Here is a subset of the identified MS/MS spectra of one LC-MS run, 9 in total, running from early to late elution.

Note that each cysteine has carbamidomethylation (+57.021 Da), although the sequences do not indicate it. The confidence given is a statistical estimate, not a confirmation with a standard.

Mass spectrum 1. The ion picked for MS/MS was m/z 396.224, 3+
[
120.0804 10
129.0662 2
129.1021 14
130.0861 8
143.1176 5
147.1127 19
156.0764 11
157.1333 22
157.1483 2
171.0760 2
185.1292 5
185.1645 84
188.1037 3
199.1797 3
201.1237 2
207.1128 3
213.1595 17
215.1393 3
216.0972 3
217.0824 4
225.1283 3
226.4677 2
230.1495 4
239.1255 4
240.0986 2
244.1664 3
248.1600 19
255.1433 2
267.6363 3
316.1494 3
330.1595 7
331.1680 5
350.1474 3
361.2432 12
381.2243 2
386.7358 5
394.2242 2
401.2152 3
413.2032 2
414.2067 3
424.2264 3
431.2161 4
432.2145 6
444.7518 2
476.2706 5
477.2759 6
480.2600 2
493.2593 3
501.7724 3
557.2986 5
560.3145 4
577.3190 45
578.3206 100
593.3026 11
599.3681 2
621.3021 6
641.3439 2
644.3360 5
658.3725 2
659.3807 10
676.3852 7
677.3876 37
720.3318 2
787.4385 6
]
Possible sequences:
1. ALNTGAHIYVK (confidence 90%)
Share of listed intensity explained: 16%
Annotation:
[
120.0804 10 ?
129.0662 2 ?
129.1021 14 y1-H2O
130.0861 8 y1-NH3
143.1176 5 ?
147.1127 19 y1
156.0764 11 ?
157.1333 22 a2
157.1483 2 ?
171.0760 2 ?
185.1292 5 b2
185.1645 84 ?
188.1037 3 ?
199.1797 3 ?
201.1237 2 ?
207.1128 3 ?
213.1595 17 ?
215.1393 3 ?
216.0972 3 ?
217.0824 4 ?
225.1283 3 ?
226.4677 2 ?
230.1495 4 ?
239.1255 4 ?
240.0986 2 ?
244.1664 3 ?
248.1600 19 ?
255.1433 2 ?
267.6363 3 ?
316.1494 3 ?
330.1595 7 ?
331.1680 5 ?
350.1474 3 ?
361.2432 12 ?
381.2243 2 ?
386.7358 5 ?
394.2242 2 y7++
401.2152 3 ?
413.2032 2 ?
414.2067 3 ?
424.2264 3 ?
431.2161 4 ?
432.2145 6 ?
444.7518 2 y8++
476.2706 5 ?
477.2759 6 ?
480.2600 2 ?
493.2593 3 y9-NH3++
501.7724 3 y9++
557.2986 5 ?
560.3145 4 ?
577.3190 45 ?
578.3206 100 ?
593.3026 11 ?
599.3681 2 ?
621.3021 6 ?
641.3439 2 ?
644.3360 5 ?
658.3725 2 ?
659.3807 10 y5
676.3852 7 ?
677.3876 37 ?
720.3318 2 ?
787.4385 6 y7
]

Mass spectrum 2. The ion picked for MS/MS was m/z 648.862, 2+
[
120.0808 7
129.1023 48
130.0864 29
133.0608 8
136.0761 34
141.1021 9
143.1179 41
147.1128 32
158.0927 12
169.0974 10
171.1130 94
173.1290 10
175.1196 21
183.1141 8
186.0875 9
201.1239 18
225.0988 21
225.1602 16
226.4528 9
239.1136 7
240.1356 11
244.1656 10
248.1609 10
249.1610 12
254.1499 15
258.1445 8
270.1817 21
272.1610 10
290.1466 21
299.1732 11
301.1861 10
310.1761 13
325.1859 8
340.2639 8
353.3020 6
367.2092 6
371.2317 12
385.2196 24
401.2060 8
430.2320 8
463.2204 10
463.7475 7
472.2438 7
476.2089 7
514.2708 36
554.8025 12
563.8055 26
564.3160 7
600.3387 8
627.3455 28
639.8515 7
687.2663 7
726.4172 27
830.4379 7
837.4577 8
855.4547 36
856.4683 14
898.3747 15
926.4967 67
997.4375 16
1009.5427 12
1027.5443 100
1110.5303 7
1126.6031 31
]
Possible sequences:
1. VAVTAEVLEHTK (confidence 99%)
Share of listed intensity explained: 64%
Annotation:
[
120.0808 7 ?
129.1023 48 y1-H2O
130.0864 29 y1-NH3
133.0608 8 ?
136.0761 34 ?
141.1021 9 ?
143.1179 41 a2
147.1128 32 y1
158.0927 12 ?
169.0974 10 ?
171.1130 94 b2
173.1290 10 int(VT-CO)
175.1196 21 ?
183.1141 8 int(VT-H2O)
186.0875 9 ?
201.1239 18 int(VT)
225.0988 21 ?
225.1602 16 ?
226.4528 9 ?
239.1136 7 int(HT)
240.1356 11 ?
244.1656 10 ?
248.1609 10 y2
249.1610 12 ?
254.1499 15 int(AVT-H2O)
258.1445 8 ?
270.1817 21 b3
272.1610 10 int(AVT)
290.1466 21 ?
299.1732 11 ?
301.1861 10 ?
310.1761 13 ?
325.1859 8 ?
340.2639 8 ?
353.3020 6 ?
367.2092 6 y3-H2O
371.2317 12 b4
385.2196 24 y3
401.2060 8 int(VTAE)
430.2320 8 ?
463.2204 10 ?
463.7475 7 y8++
472.2438 7 ?
476.2089 7 ?
514.2708 36 ?
554.8025 12 y10-H2O++
563.8055 26 y10++
564.3160 7 ?
600.3387 8 ?
627.3455 28 y5
639.8515 7 parent-H2O++
687.2663 7 ?
726.4172 27 y6
830.4379 7 ?
837.4577 8 y7-H2O
855.4547 36 y7
856.4683 14 ?
898.3747 15 ?
926.4967 67 y8
997.4375 16 ?
1009.5427 12 y9-H2O
1027.5443 100 y9
1110.5303 7 ?
1126.6031 31 y10
]

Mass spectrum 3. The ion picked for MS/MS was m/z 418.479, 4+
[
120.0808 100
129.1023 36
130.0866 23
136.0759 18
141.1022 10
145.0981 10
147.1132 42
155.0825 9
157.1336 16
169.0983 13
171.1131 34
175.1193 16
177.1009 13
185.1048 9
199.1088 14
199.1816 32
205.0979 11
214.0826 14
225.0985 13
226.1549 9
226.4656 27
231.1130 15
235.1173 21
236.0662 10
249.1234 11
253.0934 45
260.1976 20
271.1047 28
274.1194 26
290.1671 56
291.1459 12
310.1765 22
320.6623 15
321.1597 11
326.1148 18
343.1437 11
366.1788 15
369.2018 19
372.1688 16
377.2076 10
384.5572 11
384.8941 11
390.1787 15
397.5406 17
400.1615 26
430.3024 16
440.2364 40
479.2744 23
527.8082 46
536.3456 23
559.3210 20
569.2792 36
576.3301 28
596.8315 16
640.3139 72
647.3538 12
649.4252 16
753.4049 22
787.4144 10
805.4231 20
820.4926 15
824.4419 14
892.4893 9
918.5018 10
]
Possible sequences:
1. LLDHPAVTAIAEAHGR (confidence 99%)
Share of listed intensity explained: 25%
Annotation:
[
120.0808 100 ?
129.1023 36 ?
130.0866 23 ?
136.0759 18 ?
141.1022 10 ?
145.0981 10 ?
147.1132 42 ?
155.0825 9 ?
157.1336 16 ?
169.0983 13 ?
171.1131 34 ?
175.1193 16 y1
177.1009 13 ?
185.1048 9 y3++
199.1088 14 ?
199.1816 32 a2
205.0979 11 ?
214.0826 14 ?
225.0985 13 ?
226.1549 9 ?
226.4656 27 ?
231.1130 15 ?
235.1173 21 ?
236.0662 10 ?
249.1234 11 ?
253.0934 45 ?
260.1976 20 ?
271.1047 28 ?
274.1194 26 ?
290.1671 56 ?
291.1459 12 ?
310.1765 22 ?
320.6623 15 y6++
321.1597 11 ?
326.1148 18 ?
343.1437 11 ?
366.1788 15 int(LDH)
369.2018 19 y3
372.1688 16 ?
377.2076 10 y7++
384.5572 11 ?
384.8941 11 ?
390.1787 15 ?
397.5406 17 ?
400.1615 26 ?
430.3024 16 ?
440.2364 40 y4
479.2744 23 ?
527.8082 46 ?
536.3456 23 ?
559.3210 20 ?
569.2792 36 y5
576.3301 28 ?
596.8315 16 y12++
640.3139 72 y6
647.3538 12 b6
649.4252 16 ?
753.4049 22 y7
787.4144 10 ?
805.4231 20 ?
820.4926 15 ?
824.4419 14 y8
892.4893 9 ?
918.5018 10 b9
]

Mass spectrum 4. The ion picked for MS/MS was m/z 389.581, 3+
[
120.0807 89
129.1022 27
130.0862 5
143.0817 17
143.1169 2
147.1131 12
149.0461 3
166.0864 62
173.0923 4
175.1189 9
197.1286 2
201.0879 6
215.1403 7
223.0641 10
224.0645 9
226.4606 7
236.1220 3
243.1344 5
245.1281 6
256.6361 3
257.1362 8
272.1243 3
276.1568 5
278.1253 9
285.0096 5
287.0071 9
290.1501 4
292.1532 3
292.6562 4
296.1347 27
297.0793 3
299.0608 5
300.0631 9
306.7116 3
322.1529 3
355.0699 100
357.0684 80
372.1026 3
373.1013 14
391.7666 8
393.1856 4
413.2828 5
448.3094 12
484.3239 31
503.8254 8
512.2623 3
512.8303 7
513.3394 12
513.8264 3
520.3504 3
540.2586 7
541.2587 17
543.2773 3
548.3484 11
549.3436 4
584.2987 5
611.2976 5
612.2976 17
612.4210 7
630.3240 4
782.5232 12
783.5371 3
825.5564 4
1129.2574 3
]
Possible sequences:
1. AAELGLKPLVR (confidence 99%)
Share of listed intensity explained: 16%
Annotation:
[
120.0807 89 ?
129.1022 27 ?
130.0862 5 ?
143.0817 17 b2
143.1169 2 ?
147.1131 12 ?
149.0461 3 ?
166.0864 62 ?
173.0923 4 ?
175.1189 9 y1
197.1286 2 ?
201.0879 6 ?
215.1403 7 ?
223.0641 10 ?
224.0645 9 ?
226.4606 7 ?
236.1220 3 ?
243.1344 5 ?
245.1281 6 ?
256.6361 3 ?
257.1362 8 ?
272.1243 3 b3
276.1568 5 ?
278.1253 9 ?
285.0096 5 ?
287.0071 9 ?
290.1501 4 ?
292.1532 3 ?
292.6562 4 ?
296.1347 27 ?
297.0793 3 ?
299.0608 5 ?
300.0631 9 ?
306.7116 3 y5++
322.1529 3 ?
355.0699 100 ?
357.0684 80 ?
372.1026 3 ?
373.1013 14 ?
391.7666 8 y7++
393.1856 4 ?
413.2828 5 ?
448.3094 12 y8++
484.3239 31 y4
503.8254 8 y9-H2O++
512.2623 3 ?
512.8303 7 y9++
513.3394 12 ?
513.8264 3 ?
520.3504 3 ?
540.2586 7 ?
541.2587 17 ?
543.2773 3 ?
548.3484 11 y10++
549.3436 4 ?
584.2987 5 ?
611.2976 5 ?
612.2976 17 ?
612.4210 7 y5
630.3240 4 ?
782.5232 12 y7
783.5371 3 ?
825.5564 4 ?
1129.2574 3 ?
]

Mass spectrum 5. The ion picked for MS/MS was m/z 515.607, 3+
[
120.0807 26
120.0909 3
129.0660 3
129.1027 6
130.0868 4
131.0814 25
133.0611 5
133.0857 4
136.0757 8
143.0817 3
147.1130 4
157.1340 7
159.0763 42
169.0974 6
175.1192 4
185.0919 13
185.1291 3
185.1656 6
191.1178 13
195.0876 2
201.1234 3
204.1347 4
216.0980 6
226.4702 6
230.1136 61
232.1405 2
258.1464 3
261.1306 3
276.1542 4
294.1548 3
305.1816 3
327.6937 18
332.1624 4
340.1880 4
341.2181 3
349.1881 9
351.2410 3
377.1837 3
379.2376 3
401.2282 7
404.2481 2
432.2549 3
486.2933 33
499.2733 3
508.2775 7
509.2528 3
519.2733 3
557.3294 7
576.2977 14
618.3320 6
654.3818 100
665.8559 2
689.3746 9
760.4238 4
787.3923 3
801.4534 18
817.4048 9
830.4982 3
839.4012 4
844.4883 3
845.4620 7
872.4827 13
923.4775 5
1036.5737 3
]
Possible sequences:
1. TNVGHIYAIGDVTGK (confidence 90%)
Share of listed intensity explained: 13%
Annotation:
[
120.0807 26 ?
120.0909 3 ?
129.0660 3 ?
129.1027 6 y1-H2O
130.0868 4 y1-NH3
131.0814 25 ?
133.0611 5 ?
133.0857 4 ?
136.0757 8 Imm-Y
143.0817 3 ?
147.1130 4 y1
157.1340 7 ?
159.0763 42 ?
169.0974 6 ?
175.1192 4 ?
185.0919 13 ?
185.1291 3 ?
185.1656 6 ?
191.1178 13 ?
195.0876 2 ?
201.1234 3 ?
204.1347 4 y2
216.0980 6 b2
226.4702 6 ?
230.1136 61 ?
232.1405 2 ?
258.1464 3 ?
261.1306 3 ?
276.1542 4 ?
294.1548 3 ?
305.1816 3 y3
327.6937 18 ?
332.1624 4 ?
340.1880 4 ?
341.2181 3 ?
349.1881 9 ?
351.2410 3 ?
377.1837 3 ?
379.2376 3 ?
401.2282 7 ?
404.2481 2 y4
432.2549 3 ?
486.2933 33 ?
499.2733 3 ?
508.2775 7 ?
509.2528 3 b5
519.2733 3 y5
557.3294 7 ?
576.2977 14 y6
618.3320 6 ?
654.3818 100 ?
665.8559 2 ?
689.3746 9 y7
760.4238 4 y8
787.3923 3 ?
801.4534 18 ?
817.4048 9 ?
830.4982 3 ?
839.4012 4 b8-NH3
844.4883 3 ?
845.4620 7 ?
872.4827 13 ?
923.4775 5 y9
1036.5737 3 y10
]

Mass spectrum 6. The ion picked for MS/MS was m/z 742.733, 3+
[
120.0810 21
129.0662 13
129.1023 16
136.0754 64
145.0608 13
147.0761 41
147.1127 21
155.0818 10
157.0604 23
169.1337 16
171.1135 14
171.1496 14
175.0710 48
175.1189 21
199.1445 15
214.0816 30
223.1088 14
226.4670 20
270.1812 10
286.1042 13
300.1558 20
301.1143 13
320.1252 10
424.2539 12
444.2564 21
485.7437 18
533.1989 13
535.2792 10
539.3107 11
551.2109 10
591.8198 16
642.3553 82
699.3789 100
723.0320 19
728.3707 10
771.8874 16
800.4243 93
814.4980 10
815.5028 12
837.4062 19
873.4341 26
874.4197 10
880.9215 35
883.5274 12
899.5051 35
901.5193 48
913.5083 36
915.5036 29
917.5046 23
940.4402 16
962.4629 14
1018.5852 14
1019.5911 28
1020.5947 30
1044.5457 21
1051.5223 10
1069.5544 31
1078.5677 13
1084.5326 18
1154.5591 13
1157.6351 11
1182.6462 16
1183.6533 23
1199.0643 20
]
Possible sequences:
1. VVATATSGADPVIMLTGPTPATR (confidence 99%)
Share of listed intensity explained: 36%
Annotation:
[
120.0810 21 ?
129.0662 13 ?
129.1023 16 ?
136.0754 64 ?
145.0608 13 ?
147.0761 41 ?
147.1127 21 ?
155.0818 10 ?
157.0604 23 ?
169.1337 16 ?
171.1135 14 ?
171.1496 14 a2
175.0710 48 ?
175.1189 21 y1
199.1445 15 b2
214.0816 30 ?
223.1088 14 ?
226.4670 20 ?
270.1812 10 b3
286.1042 13 ?
300.1558 20 ?
301.1143 13 ?
320.1252 10 ?
424.2539 12 b5-H2O
444.2564 21 y4
485.7437 18 ?
533.1989 13 ?
535.2792 10 ?
539.3107 11 ?
551.2109 10 ?
591.8198 16 ?
642.3553 82 y6
699.3789 100 y7
723.0320 19 ?
728.3707 10 ?
771.8874 16 ?
800.4243 93 y8
814.4980 10 ?
815.5028 12 ?
837.4062 19 ?
873.4341 26 b10
874.4197 10 ?
880.9215 35 ?
883.5274 12 ?
899.5051 35 ?
901.5193 48 ?
913.5083 36 y9
915.5036 29 ?
917.5046 23 ?
940.4402 16 ?
962.4629 14 ?
1018.5852 14 ?
1019.5911 28 ?
1020.5947 30 ?
1044.5457 21 y10
1051.5223 10 ?
1069.5544 31 b12
1078.5677 13 ?
1084.5326 18 ?
1154.5591 13 ?
1157.6351 11 y11
1182.6462 16 b13
1183.6533 23 b13 M+1
1199.0643 20 ?
]

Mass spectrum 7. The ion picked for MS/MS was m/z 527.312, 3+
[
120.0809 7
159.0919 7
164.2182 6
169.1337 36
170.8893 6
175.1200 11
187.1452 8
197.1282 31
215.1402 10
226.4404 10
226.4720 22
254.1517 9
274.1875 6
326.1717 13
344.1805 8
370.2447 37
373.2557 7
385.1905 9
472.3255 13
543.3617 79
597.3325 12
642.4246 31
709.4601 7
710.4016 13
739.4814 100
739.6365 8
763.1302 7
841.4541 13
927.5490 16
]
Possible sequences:
1. LTELPVGMPVAVVVR (confidence 99%)
Share of listed intensity explained: 76%
Annotation:
[
120.0809 7 ?
159.0919 7 ?
164.2182 6 ?
169.1337 36 ?
170.8893 6 ?
175.1200 11 y1
187.1452 8 a2
197.1282 31 b2-H2O
215.1402 10 b2
226.4404 10 ?
226.4720 22 ?
254.1517 9 int(PVG)
274.1875 6 y2
326.1717 13 b3-H2O
344.1805 8 b3
370.2447 37 y7++
373.2557 7 y3
385.1905 9 int(PVGM)
472.3255 13 y4
543.3617 79 y5
597.3325 12 ?
642.4246 31 y6
709.4601 7 ?
710.4016 13 b7
739.4814 100 y7
739.6365 8 ?
763.1302 7 ?
841.4541 13 b8
927.5490 16 y9
]

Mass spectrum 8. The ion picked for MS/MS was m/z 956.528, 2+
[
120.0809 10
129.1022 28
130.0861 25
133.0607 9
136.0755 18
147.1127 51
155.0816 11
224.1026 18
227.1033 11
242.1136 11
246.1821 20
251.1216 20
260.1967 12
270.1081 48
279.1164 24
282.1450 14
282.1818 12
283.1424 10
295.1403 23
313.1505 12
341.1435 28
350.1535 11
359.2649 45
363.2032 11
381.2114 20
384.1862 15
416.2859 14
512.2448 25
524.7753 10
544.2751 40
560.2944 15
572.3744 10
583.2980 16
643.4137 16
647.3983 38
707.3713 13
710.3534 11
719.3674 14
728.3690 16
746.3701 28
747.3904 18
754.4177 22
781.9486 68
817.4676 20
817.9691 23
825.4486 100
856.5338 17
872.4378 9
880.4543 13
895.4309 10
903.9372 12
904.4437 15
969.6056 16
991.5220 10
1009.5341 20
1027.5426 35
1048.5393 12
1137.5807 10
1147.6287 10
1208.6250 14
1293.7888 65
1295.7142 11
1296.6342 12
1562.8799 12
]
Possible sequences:
1. FMAPGDPGGLINVAGVGVLK (confidence 90%)
Share of listed intensity explained: 44%
Annotation:
[
120.0809 10 Imm-F
129.1022 28 y1-H2O
130.0861 25 y1-NH3
133.0607 9 ?
136.0755 18 ?
147.1127 51 y1
155.0816 11 ?
224.1026 18 ?
227.1033 11 ?
242.1136 11 ?
246.1821 20 ?
251.1216 20 a2
260.1967 12 y2
270.1081 48 int(PGD)
279.1164 24 b2
282.1450 14 ?
282.1818 12 ?
283.1424 10 ?
295.1403 23 ?
313.1505 12 ?
341.1435 28 int(APGD)
350.1535 11 b3
359.2649 45 y3
363.2032 11 ?
381.2114 20 ?
384.1862 15 ?
416.2859 14 y4
512.2448 25 ?
524.7753 10 ?
544.2751 40 ?
560.2944 15 ?
572.3744 10 y6
583.2980 16 ?
643.4137 16 y7
647.3983 38 y14++
707.3713 13 ?
710.3534 11 ?
719.3674 14 ?
728.3690 16 ?
746.3701 28 ?
747.3904 18 ?
754.4177 22 ?
781.9486 68 y17++
817.4676 20 y18++
817.9691 23 y18++ M+1
825.4486 100 ?
856.5338 17 ?
872.4378 9 ?
880.4543 13 ?
895.4309 10 ?
903.9372 12 ?
904.4437 15 ?
969.6056 16 y10
991.5220 10 ?
1009.5341 20 ?
1027.5426 35 ?
1048.5393 12 ?
1137.5807 10 ?
1147.6287 10 ?
1208.6250 14 ?
1293.7888 65 y14
1295.7142 11 ?
1296.6342 12 ?
1562.8799 12 y17
]

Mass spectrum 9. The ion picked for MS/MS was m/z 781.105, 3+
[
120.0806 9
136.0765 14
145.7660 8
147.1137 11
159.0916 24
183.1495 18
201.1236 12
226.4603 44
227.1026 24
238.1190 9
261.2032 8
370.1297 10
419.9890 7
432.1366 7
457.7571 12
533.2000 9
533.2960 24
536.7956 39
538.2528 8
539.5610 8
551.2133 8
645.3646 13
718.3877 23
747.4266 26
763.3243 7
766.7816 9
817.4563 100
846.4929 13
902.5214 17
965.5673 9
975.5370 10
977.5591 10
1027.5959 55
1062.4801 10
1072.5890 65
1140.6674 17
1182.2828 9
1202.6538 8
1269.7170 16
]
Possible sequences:
1. (pyro)-QVLSHGLVPIIEPEVTISIADK (confidence 99%)
Share of listed intensity explained: 61%
Annotation:
[
120.0806 9 ?
136.0765 14 ?
145.7660 8 ?
147.1137 11 y1
159.0916 24 ?
183.1495 18 ?
201.1236 12 int(LS)
226.4603 44 ?
227.1026 24 int(EP)
238.1190 9 ?
261.2032 8 ?
370.1297 10 ?
419.9890 7 ?
432.1366 7 ?
457.7571 12 b9++
533.2000 9 ?
533.2960 24 y5
536.7956 39 y10++
538.2528 8 ?
539.5610 8 ?
551.2133 8 ?
645.3646 13 ?
718.3877 23 b7
747.4266 26 y7
763.3243 7 ?
766.7816 9 ?
817.4563 100 b8
846.4929 13 y8
902.5214 17 ?
965.5673 9 ?
975.5370 10 y9
977.5591 10 ?
1027.5959 55 b10
1062.4801 10 ?
1072.5890 65 y10
1140.6674 17 b11
1182.2828 9 ?
1202.6538 8 ?
1269.7170 16 b12
]

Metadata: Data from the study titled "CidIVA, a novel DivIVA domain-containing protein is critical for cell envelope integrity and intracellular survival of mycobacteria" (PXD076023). The study examines the function of DivIVA-domain proteins of Mycobacterium smegmatis, here the interaction partners of Msm5083 in lipid biogenesis. Anti-FLAG immunoprecipitates from a strain expressing 3XFLAG-tagged Msm5083 and from a control strain carrying the empty 3XFLAG vector, both grown 12 h, were compared in four biological replicates each. Recorded for this sample: organism: Mycobacterium smegmatis; material: cell lysate immunoprecipitate; treatment: anti-FLAG pull-down; time: 12 h growth. Digestion of the proteins employed trypsin. Spectra were recorded on orbitrap using HCD fragmentation.